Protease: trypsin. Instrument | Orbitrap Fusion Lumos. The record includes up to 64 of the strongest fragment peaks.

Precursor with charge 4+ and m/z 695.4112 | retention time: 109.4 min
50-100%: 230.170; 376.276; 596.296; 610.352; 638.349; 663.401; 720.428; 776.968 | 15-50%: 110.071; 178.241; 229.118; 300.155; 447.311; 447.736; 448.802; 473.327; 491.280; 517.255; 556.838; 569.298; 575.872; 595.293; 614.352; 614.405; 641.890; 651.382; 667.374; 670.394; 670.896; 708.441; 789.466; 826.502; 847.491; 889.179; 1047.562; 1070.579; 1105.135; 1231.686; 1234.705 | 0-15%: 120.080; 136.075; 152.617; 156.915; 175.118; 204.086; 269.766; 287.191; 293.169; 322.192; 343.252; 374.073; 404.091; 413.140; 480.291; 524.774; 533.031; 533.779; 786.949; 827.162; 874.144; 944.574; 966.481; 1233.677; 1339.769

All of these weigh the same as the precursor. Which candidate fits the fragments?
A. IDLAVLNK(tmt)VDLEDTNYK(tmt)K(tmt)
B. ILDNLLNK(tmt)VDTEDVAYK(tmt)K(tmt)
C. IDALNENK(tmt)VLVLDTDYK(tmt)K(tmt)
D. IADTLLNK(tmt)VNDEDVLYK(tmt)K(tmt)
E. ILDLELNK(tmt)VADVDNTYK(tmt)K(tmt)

Chosen: C (IDALNENK(tmt)VLVLDTDYK(tmt)K(tmt)). Matched b and y ions: 6 for A, 3 for B, 16 for C, 5 for D and 5 for E.

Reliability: 99%
Ions assigned:
Imm-Y	136.075
b2	229.118
cleaved tag	230.170
b3	300.155
y1	376.276
y3++	448.802
y5++	556.838
y6++	614.352
b10++	670.394
y7++	670.896
y12+++	708.441
y8++	720.428
y9++	776.968
y14+++	789.466
y10++	826.502
y15+++	827.162
y17+++	889.179
b10	1339.769